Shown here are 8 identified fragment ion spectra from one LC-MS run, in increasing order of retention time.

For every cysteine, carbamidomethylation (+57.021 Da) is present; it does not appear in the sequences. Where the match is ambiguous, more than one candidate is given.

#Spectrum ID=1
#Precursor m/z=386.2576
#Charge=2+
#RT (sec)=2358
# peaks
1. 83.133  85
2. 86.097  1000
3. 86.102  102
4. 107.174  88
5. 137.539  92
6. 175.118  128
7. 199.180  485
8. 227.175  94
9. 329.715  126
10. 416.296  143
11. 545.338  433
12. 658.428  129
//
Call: LIQKAAK - 0.90
Annotation:
imm. L/I	86.097
a2	199.180
b2	227.175
y6(2+)	329.715
y5	545.338
y6	658.428

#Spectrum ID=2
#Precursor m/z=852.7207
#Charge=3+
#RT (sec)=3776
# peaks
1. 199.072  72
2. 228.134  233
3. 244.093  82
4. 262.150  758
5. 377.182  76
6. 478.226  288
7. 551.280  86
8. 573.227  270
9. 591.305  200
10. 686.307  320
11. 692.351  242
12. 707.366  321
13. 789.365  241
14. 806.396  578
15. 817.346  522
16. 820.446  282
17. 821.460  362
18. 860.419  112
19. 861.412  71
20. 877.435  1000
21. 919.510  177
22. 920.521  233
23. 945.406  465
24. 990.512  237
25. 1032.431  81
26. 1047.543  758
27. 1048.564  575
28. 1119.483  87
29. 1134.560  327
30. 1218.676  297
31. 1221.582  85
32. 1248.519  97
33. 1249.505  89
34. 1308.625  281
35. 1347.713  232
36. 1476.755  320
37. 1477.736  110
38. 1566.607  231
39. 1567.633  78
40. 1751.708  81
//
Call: GREDDLMQSSESSSGIANTITDSR - 0.99
Annotation:
y2	262.150
y3	377.182
y4	478.226
b5	573.227
y5	591.305
b6	686.307
y6	692.351
y7-NH3	789.365
y7	806.396
b7	817.346
y8-NH3	860.419
y17-H2O(2+)	861.412
y8	877.435
b8	945.406
y9	990.512
b9	1032.431
y10	1047.543
b10	1119.483
y11	1134.560
y12	1221.582
b11	1248.519
y13	1308.625
b15	1566.607

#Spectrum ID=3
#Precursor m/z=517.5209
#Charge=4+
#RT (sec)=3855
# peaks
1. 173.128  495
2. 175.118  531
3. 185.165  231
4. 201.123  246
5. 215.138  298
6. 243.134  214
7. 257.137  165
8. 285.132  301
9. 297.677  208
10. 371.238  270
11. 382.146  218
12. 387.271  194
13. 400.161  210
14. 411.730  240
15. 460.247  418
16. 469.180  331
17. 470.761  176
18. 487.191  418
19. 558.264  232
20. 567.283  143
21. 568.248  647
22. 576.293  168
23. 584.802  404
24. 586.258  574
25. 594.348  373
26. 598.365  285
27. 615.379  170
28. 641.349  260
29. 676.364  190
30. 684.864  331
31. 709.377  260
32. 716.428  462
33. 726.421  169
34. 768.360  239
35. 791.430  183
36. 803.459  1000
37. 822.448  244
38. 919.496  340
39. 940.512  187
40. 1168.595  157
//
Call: HFDSVLSLGNGHSTVEIVR - 0.99
Annotation:
internal-LS-CO	173.128
y1	175.118
internal-LS	201.123
internal-EI-CO	215.138
internal-EI	243.134
a2	257.137
b2	285.132
b3-H2O	382.146
y3	387.271
b3	400.161
b4-H2O	469.180
y8(2+)	470.761
b4	487.191
a5	558.264
b5-H2O	568.248
y11-NH3(2+)	576.293
y11(2+)	584.802
b5	586.258
y5-NH3	598.365
y5	615.379
y12(2+)	641.349
y13(2+)	684.864
y6	716.428
b7-H2O	768.360
y7	803.459
y8	940.512
y11	1168.595

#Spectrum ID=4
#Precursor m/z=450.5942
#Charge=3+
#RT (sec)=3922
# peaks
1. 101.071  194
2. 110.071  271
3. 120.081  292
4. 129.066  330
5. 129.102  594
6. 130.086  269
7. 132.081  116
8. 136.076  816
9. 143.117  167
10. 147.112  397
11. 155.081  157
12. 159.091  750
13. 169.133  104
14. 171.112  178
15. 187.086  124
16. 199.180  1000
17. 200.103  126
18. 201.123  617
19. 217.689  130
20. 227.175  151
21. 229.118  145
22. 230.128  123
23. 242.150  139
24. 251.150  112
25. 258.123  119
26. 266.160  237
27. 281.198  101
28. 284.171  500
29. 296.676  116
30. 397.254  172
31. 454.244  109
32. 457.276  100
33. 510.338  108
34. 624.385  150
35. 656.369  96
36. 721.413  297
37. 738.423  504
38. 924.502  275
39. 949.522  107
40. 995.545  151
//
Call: IIGAAWNNLLHK - 0.99
Annotation:
internal-GA-CO	101.071
imm. H	110.071
internal-GA	129.066
y1-H2O	129.102
y1-NH3	130.086
internal-IG-CO	143.117
y1	147.112
imm. W	159.091
internal-IG	171.112
a2	199.180
internal-GAA	200.103
b2	227.175
internal-AW-CO	230.128
internal-IGA	242.150
internal-LH	251.150
internal-AW	258.123
y2-H2O	266.160
y2	284.171
y3	397.254
y7-NH3(2+)	454.244
y4	510.338
y5	624.385
y6	738.423
y7	924.502
y8	995.545

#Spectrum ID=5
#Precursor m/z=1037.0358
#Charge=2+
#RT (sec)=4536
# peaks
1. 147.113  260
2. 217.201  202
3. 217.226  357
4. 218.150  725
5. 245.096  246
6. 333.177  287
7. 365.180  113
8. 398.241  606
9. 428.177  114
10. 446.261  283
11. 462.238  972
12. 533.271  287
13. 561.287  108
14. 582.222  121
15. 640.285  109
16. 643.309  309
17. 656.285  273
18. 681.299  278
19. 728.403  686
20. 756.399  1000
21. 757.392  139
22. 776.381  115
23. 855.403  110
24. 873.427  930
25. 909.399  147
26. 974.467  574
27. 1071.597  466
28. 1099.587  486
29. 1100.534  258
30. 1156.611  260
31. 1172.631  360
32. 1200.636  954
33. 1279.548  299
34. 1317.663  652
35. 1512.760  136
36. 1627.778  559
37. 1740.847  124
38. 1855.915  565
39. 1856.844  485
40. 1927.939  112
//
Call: DRSVANIPFVTPSQDLDAK - 0.99
Annotation:
y1	147.113
y2	218.150
y3	333.177
internal-VANI	398.241
internal-PSQD	428.177
y4	446.261
y5	561.287
b6	643.309
internal-PSQDLD	656.285
a7	728.403
b7	756.399
y7	776.381
y8	873.427
y9	974.467
a10	1071.597
b10	1099.587
b11	1200.636
y12	1317.663
b14	1512.760
b17	1855.915

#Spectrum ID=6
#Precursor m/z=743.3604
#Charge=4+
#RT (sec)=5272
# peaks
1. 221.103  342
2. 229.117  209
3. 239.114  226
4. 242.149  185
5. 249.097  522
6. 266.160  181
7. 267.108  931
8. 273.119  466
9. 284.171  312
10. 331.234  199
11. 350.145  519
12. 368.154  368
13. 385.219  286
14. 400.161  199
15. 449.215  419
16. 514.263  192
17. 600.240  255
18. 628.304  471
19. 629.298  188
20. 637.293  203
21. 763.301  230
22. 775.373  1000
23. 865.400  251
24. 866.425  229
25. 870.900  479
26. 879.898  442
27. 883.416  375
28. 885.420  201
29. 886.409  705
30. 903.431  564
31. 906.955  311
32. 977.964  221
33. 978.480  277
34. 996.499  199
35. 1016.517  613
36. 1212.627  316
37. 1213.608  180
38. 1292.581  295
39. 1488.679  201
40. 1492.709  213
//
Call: EHTVSTLDLYAEHFDPVLQFNETHK - 0.99
Annotation:
internal-LD	229.117
a2	239.114
internal-LQ	242.149
b2-H2O	249.097
y2-H2O	266.160
b2	267.108
y2	284.171
b3-H2O	350.145
b3	368.154
y3	385.219
internal-HFD	400.161
b4-H2O	449.215
y4	514.263
y5	628.304
b6-H2O	637.293
y6	775.373
b8-H2O	865.400
b15-H2O(2+)	870.900
b15(2+)	879.898
b8	883.416
y7-H2O	885.420
y7-NH3	886.409
y7	903.431
b17(2+)	977.964
b9-H2O	978.480
b9	996.499
y8	1016.517
y10	1212.627

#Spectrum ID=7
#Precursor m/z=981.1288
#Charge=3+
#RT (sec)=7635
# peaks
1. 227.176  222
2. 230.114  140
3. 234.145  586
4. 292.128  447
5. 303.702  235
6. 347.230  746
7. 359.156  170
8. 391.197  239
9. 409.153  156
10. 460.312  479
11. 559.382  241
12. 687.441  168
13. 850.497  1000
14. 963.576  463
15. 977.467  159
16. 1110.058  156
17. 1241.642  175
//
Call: IITQEFNMYQDDSDDYLYQVILSK - 0.90
Annotation:
b2	227.176
internal-TQ	230.114
y2	234.145
internal-YQ	292.128
y3	347.230
internal-TQE	359.156
internal-YQV	391.197
internal-NMY	409.153
y4	460.312
y5	559.382
y6	687.441
y7	850.497
y8	963.576
b8	977.467

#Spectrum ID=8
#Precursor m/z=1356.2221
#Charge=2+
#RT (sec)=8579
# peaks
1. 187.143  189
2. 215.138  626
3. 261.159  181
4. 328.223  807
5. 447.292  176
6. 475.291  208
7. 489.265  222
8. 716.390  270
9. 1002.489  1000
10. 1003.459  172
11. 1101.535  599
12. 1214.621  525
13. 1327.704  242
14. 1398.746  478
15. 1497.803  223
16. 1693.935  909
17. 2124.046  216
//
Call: TLLFIADDEPVVALLVGNDQVNEVK - 0.99
Annotation:
a2	187.143
b2	215.138
internal-LF	261.159
b3	328.223
a4	447.292
b4	475.291
y4	489.265
y6	716.390
y9	1002.489
y10	1101.535
b11	1214.621
y12	1327.704
y13	1398.746
b14	1497.803
y16	1693.935
y20	2124.046

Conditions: The sample under study is from Streptococcus mutans serotype C. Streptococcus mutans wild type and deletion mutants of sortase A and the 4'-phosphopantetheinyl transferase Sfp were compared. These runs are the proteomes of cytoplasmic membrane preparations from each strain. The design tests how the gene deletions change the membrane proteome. Conditions of this sample: material: cytoplasmic membrane; medium: Terleckyj defined medium; genotype: srtA deletion. enzyme=trypsin. Spectrometer: Q Exactive HF.